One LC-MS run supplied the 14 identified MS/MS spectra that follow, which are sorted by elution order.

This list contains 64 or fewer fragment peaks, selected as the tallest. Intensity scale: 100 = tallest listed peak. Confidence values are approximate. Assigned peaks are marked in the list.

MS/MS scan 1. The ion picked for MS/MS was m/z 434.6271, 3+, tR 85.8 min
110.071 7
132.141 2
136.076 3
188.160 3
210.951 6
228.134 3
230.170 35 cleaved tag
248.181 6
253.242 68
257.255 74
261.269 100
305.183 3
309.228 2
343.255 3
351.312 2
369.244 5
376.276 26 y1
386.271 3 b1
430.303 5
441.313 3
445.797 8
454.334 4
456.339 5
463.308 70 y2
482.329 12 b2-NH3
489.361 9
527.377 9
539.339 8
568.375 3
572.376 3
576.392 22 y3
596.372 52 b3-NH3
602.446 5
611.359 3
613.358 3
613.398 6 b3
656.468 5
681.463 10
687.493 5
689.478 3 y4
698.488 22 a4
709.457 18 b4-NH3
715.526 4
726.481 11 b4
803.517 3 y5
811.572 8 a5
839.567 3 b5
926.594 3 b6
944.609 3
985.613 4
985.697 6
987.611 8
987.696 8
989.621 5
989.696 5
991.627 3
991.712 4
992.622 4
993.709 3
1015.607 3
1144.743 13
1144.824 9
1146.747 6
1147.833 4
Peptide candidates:
1. (+229.16)-RINLISK(+229.16) (confidence 98%)

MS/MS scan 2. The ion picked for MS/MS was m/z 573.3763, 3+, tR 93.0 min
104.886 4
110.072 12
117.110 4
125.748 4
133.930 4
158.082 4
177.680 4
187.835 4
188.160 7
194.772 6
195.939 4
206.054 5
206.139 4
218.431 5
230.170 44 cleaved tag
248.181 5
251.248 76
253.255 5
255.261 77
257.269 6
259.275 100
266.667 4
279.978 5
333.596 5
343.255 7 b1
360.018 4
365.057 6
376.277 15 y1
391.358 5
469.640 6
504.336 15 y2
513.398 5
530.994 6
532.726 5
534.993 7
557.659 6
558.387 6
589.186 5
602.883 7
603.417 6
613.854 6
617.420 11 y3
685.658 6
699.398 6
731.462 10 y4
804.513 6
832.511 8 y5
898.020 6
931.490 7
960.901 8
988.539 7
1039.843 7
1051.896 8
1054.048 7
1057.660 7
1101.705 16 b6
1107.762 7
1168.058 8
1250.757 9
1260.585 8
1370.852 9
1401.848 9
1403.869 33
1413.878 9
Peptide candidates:
1. (+229.16)-LK(+229.16)SVTNIQK(+229.16) (confidence 90%)

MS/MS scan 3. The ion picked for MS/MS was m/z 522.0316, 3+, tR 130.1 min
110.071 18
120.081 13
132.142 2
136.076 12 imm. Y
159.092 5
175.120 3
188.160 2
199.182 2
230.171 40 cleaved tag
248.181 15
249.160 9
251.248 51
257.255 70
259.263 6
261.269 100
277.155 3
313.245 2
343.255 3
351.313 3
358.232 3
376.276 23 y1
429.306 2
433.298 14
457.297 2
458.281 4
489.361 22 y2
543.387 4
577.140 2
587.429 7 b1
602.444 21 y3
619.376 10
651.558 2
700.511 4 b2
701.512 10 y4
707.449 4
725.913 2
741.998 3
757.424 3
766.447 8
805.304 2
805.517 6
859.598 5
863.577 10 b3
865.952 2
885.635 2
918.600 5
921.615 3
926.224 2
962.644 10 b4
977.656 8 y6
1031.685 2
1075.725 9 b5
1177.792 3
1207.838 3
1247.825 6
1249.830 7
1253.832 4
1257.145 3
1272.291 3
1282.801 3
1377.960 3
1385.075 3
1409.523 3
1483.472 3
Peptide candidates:
1. (+229.16)-K(+229.16)LYVLLK(+229.16) (confidence 99%)

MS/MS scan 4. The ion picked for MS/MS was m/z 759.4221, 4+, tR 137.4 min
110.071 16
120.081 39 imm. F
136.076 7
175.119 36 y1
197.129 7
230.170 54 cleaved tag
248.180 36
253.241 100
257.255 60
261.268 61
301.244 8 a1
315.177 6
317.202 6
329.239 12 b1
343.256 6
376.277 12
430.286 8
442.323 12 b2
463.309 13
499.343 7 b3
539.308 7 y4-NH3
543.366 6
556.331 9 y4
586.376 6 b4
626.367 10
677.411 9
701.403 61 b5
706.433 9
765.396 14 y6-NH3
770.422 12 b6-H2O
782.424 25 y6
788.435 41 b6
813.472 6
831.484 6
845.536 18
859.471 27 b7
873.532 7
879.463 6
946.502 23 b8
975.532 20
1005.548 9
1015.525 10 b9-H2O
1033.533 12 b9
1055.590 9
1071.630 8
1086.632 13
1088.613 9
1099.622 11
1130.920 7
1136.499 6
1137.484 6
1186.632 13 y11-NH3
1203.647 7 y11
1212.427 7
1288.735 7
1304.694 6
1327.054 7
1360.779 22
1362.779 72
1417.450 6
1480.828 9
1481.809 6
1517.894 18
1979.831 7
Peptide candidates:
1. (+229.16)-VLGSDSASSFSLPVVRPGAPVPEPQRR (confidence 99%)

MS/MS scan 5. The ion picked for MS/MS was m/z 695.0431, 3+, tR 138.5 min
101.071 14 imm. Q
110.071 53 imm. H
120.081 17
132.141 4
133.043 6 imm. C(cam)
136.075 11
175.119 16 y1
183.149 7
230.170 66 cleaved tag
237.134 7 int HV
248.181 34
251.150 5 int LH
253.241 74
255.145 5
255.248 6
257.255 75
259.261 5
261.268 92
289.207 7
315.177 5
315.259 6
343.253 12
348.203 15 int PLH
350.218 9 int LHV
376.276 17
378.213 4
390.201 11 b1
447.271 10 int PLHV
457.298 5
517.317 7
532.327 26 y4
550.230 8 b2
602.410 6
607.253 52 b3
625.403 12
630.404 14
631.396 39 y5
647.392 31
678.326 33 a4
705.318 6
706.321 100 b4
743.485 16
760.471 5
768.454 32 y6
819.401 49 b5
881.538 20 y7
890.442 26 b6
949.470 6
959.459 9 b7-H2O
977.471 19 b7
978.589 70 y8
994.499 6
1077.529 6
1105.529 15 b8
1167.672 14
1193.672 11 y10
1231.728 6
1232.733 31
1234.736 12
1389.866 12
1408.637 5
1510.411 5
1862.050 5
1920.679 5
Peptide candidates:
1. (+229.16)-C(+57.02)C(+57.02)GVLASQPLHVIMIR (confidence 99%)

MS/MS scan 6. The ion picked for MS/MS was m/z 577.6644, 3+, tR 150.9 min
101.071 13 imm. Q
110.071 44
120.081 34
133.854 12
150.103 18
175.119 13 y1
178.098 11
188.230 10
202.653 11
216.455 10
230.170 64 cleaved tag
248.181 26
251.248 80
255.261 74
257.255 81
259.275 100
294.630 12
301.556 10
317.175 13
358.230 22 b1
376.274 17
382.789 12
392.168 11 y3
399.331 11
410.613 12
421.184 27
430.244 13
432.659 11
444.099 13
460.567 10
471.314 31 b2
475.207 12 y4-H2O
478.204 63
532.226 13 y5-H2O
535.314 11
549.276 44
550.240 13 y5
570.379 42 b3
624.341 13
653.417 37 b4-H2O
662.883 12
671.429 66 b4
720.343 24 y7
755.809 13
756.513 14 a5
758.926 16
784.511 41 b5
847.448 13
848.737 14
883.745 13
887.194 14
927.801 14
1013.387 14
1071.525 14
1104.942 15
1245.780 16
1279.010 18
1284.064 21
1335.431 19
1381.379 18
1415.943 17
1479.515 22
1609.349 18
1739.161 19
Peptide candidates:
1. (+229.16)-QIVTLVQGLGTGC(+57.02)R (confidence 99%)

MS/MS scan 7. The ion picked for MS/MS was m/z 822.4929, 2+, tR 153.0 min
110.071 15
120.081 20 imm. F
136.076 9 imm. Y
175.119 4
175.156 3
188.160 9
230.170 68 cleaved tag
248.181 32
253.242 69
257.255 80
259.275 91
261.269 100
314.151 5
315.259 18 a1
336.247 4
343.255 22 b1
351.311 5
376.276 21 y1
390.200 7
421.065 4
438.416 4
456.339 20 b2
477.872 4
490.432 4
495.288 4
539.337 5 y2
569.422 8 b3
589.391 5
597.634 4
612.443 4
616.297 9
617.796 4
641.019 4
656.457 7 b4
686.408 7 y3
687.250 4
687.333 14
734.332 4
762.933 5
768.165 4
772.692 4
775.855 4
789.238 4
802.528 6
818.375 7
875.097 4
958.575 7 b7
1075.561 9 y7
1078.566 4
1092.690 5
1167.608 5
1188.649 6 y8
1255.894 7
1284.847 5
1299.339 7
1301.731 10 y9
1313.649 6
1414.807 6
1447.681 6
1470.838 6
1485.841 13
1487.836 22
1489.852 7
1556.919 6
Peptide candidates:
1. (+229.16)-ILLSSSQFYK(+229.16) (confidence 99%)

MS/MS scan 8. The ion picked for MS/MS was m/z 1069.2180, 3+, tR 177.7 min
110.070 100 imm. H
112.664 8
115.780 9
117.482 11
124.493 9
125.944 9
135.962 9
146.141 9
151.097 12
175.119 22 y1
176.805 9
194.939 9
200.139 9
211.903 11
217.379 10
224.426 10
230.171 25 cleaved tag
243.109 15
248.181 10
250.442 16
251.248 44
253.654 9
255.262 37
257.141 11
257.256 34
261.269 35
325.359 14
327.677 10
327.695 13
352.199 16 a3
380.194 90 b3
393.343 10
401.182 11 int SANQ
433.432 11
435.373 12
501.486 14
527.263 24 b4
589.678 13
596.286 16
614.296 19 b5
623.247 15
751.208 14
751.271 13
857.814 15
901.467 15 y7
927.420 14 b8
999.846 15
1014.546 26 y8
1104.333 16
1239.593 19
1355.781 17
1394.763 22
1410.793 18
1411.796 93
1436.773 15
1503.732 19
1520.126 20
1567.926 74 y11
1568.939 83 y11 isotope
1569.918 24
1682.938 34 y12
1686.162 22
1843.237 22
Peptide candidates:
1. (+42.01)-SLHFSANQYTNAFDPVK(+229.16)LQNWQVAR (confidence 90%)

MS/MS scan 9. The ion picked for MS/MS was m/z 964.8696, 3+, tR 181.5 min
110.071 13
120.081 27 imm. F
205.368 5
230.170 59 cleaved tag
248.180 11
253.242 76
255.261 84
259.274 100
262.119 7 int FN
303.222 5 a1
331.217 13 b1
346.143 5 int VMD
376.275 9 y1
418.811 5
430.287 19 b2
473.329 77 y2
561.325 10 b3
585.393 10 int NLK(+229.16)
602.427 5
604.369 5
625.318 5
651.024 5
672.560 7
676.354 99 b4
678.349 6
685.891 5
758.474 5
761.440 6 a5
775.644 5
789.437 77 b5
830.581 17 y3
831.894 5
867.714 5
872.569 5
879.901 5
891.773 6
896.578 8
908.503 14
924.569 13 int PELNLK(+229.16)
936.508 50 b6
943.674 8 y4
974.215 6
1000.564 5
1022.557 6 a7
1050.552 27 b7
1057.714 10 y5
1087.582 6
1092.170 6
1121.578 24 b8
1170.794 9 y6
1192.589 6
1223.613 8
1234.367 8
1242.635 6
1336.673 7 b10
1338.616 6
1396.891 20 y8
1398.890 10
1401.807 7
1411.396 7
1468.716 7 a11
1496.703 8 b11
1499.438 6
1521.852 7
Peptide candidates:
1. (+229.16)-TVMDLFNATNC(+57.02)PELNLK(+229.16)PK(+229.16) (confidence 99%)

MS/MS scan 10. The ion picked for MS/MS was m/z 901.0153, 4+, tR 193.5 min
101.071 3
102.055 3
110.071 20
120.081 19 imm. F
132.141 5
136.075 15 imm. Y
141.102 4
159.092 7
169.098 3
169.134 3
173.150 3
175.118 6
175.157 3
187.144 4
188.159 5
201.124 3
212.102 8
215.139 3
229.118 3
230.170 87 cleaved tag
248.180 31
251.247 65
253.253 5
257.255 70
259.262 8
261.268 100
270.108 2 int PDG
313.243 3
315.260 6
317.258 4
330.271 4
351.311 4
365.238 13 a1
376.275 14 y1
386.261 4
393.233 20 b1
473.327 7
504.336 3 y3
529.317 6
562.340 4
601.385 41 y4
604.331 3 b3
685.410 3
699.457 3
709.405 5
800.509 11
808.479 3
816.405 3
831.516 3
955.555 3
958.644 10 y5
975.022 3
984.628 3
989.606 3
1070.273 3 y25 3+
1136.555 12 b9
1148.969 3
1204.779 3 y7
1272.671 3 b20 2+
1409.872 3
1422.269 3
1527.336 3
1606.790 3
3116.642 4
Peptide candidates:
1. (+229.16)-YPNFGAAADK(+229.16)PDGLAVFGFFVK(+229.16)PGAK(+229.16) (confidence 90%)

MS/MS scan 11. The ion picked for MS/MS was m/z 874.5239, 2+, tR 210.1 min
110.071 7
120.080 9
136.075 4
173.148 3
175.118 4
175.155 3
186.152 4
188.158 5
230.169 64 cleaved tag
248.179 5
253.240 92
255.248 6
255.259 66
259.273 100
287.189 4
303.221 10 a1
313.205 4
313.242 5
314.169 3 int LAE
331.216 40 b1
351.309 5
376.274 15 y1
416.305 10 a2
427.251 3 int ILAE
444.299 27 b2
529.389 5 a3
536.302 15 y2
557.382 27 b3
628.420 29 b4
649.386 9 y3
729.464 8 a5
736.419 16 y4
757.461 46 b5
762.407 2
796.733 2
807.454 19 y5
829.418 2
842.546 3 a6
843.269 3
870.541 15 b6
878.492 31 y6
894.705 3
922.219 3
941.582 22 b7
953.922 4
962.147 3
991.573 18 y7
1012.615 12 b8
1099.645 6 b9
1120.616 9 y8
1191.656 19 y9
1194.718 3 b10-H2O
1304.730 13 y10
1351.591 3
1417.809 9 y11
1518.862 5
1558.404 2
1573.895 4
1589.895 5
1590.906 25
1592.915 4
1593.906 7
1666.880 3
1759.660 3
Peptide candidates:
1. (+229.16)-TILAEIAASLC(+57.02)K(+229.16) (confidence 99%)

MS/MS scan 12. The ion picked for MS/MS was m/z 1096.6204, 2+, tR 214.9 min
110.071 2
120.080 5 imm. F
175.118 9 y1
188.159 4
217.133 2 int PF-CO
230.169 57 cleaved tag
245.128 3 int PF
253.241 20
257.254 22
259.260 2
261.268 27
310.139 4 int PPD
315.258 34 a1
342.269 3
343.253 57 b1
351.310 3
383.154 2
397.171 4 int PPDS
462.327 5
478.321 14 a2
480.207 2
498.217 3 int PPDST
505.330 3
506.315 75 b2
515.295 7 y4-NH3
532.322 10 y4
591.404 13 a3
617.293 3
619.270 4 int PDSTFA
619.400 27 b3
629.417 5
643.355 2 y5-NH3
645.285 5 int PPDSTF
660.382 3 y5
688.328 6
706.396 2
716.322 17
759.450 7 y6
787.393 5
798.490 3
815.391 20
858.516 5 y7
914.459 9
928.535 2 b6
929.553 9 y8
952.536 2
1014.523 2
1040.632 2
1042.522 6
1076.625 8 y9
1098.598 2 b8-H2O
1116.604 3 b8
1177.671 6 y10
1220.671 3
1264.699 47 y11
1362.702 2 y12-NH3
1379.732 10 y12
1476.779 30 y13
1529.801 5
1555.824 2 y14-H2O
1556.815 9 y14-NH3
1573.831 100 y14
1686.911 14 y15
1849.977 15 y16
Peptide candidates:
1. (+229.16)-IYLPPDSTFAVVQPFIR (confidence 99%)

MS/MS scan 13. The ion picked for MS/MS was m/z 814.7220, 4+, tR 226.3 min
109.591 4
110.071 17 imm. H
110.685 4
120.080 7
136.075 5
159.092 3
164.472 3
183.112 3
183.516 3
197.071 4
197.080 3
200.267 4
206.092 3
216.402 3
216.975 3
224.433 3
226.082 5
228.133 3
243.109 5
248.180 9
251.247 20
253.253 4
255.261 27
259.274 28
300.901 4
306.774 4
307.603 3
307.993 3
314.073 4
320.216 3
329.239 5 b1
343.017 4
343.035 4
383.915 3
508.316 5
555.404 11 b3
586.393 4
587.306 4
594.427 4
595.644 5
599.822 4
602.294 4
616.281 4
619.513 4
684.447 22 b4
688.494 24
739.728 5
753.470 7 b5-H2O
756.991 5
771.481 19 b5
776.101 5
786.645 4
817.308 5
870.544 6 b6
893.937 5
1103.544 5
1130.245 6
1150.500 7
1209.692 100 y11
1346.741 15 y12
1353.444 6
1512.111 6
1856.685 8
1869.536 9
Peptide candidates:
1. (+229.16)-VILESVSNQNLIGTVLHPNGNIAELLLR (confidence 90%)

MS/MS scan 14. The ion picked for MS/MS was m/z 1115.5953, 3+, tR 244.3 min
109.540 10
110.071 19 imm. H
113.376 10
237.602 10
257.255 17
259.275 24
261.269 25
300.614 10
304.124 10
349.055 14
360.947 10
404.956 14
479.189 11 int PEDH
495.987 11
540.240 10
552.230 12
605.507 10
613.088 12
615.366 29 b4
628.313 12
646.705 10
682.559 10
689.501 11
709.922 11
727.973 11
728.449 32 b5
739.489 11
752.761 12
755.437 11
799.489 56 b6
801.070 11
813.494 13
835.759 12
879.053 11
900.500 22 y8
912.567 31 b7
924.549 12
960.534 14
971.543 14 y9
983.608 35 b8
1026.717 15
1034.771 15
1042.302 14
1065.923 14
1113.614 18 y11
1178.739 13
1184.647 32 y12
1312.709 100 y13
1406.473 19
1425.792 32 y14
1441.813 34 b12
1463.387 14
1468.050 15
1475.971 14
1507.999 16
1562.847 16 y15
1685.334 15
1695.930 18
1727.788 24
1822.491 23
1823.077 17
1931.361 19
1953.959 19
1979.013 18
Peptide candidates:
1. (+229.16)-GVTQLAIALSEEPEDHIQAAAAWALGQIGR (confidence 90%)

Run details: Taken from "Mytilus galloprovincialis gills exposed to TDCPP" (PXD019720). This sample is of Mytilus galloprovincialis origin. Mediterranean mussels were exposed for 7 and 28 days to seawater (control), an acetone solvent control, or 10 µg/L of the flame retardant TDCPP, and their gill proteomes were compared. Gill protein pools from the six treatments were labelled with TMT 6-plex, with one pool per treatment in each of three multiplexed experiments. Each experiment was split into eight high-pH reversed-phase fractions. Recorded for this sample: run type: fraction series; material: gills; mixed conditions: control, solvent control (acetone) and TDCPP 10 µg/L at 7 and 28 days; extract: high pH reversed-phase peptide fraction; fraction: fraction 8. The protease used was trypsin. Tandem mass spectra were obtained on LTQ Orbitrap Elite.